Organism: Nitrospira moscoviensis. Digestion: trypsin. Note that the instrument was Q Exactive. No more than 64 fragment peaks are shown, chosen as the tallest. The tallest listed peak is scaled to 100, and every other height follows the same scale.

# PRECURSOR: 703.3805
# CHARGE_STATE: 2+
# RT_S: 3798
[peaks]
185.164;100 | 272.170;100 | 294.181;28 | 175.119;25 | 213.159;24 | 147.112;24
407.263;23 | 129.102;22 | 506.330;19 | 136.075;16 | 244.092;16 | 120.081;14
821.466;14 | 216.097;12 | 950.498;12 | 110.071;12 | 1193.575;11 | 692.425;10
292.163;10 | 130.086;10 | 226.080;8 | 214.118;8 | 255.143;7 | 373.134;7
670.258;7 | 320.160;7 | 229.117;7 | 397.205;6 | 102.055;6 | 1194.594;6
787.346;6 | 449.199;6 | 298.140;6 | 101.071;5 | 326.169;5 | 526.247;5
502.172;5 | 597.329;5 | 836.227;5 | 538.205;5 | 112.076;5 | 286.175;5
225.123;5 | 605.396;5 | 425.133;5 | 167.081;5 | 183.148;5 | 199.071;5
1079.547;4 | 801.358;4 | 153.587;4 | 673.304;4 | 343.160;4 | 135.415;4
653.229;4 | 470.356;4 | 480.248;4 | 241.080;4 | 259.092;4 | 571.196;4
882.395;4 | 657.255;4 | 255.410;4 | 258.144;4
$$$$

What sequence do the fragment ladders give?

The precursor at m/z 703.3805 with charge 2+ has a neutral mass of 1404.746 Da.

y ions, from the C-terminus, starting at water plus a proton (19.018):
y1 147.112: +128.094 = K
y2 294.181: +147.069 = F
y3 407.263: +113.082 = L/I
y4 506.330: +99.067 = V
y5 605.396: +99.066 = V
y6 692.425: +87.029 = S
y7 821.466: +129.041 = E
y8 950.498: +129.032 = E
y9 1079.547: +129.049 = E
y10 1193.575: +114.028 = N
Step from the final y ion to the whole peptide (MH+): 212.18 = an unassigned stretch

Take a proton (1.007) as the start and read the b series from the N-terminus:
b2 213.159: +212.152 = tentatively L/I + V, order unknown
b 801.358: +588.199 = an unassigned stretch

The steps fix [212.152]NEEESVVLFK, where a mass stands for residues that they leave open. Leu and Ile weigh the same, so both are written L.

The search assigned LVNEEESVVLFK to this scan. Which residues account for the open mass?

212.152 = LV (calculated 212.152)
Whole peptide: calculated 1404.750 Da, measured 1404.746.

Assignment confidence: 99%
Peak assignments: 147.112 = y1; 294.181 = y2; 407.263 = y3; 506.330 = y4; 605.396 = y5; 692.425 = y6; 821.466 = y7; 950.498 = y8; 1079.547 = y9; 1193.575 = y10; 213.159 = b2; 801.358 = b7; 129.102 = y1-18; 130.086 = y1-17; 185.164 = a2; 286.175 = int(SVV); 343.160 = int(VNE); 373.134 = int(NEE); 502.172 = int(NEEE); 102.055 = Imm-E; 120.081 = Imm-F